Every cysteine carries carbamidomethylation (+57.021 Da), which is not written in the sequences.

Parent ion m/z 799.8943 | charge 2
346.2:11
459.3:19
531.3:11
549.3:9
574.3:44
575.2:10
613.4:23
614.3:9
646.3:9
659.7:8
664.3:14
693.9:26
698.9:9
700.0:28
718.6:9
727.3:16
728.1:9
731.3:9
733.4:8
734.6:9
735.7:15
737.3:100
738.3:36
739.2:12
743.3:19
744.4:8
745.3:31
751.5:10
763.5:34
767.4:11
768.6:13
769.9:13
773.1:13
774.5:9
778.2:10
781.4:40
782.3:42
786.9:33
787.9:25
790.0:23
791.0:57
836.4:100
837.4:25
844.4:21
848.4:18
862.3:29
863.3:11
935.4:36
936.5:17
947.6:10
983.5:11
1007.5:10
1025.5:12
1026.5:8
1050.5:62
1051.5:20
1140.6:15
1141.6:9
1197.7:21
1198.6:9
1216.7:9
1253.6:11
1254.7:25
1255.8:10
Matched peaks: 346.2 -> y3+ +NGR | 459.3 -> y4+ +I | 574.3 -> y5+ +D | 737.3 -> y6+ +Y | 836.4 -> y7+ +V | 935.4 -> y8+ +V | 1050.5 -> y9+ +D | 1197.7 -> y10+ +F | 1254.7 -> y11+ +G | 700.0 -> y13++ +GS | 549.3 -> b6+ | 664.3 -> b7+ +D | 763.5 -> b8+ +V | 862.3 -> b9+ +V | 1025.5 -> b10+ +Y | 1140.6 -> b11+ +D | 1253.6 -> b12+ +I | 531.3 -> b6-H2O+ | 646.3 -> b7-H2O+ | 745.3 -> b8-H2O+ | 844.4 -> b9-H2O+ | 1007.5 -> b10-H2O+ | 791.0 -> precursor-H2O++ | 575.2 -> y5+ iso1 | 738.3 -> y6+ iso1 | 837.4 -> y7+ iso1 | 863.3 -> b9+ iso1 | 936.5 -> y8+ iso1 | 1026.5 -> b10+ iso1 | 1051.5 -> y9+ iso1 | 1141.6 -> b11+ iso1 | 1198.6 -> y10+ iso1 | 1255.8 -> y11+ iso1
Candidate: LSGSGFDVVYDINGR (very high)
Elemental formula: C70H107N19O24; Error: +0.3 ppm; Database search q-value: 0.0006; Protein match: NAD-dependent epimerase/dehydratase domain-containing protein (KP509_11G048000, A0A8T2TU57); Location: 146-160; Organism: Ceratopteris richardii; Measured neutral mass: 1597.774 Da; Stretches of unproven order: L1-S2, G3-S4, N13-R15

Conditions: Derived from Ceratopteris richardii. Conditions of this sample: run type: fraction series; material: frond extract; extract: native extract, size exclusion chromatography. Protein digestion was performed with trypsin. Instrument | Orbitrap Fusion. Fragments were measured at unit resolution, so match them within 0.5 m/z.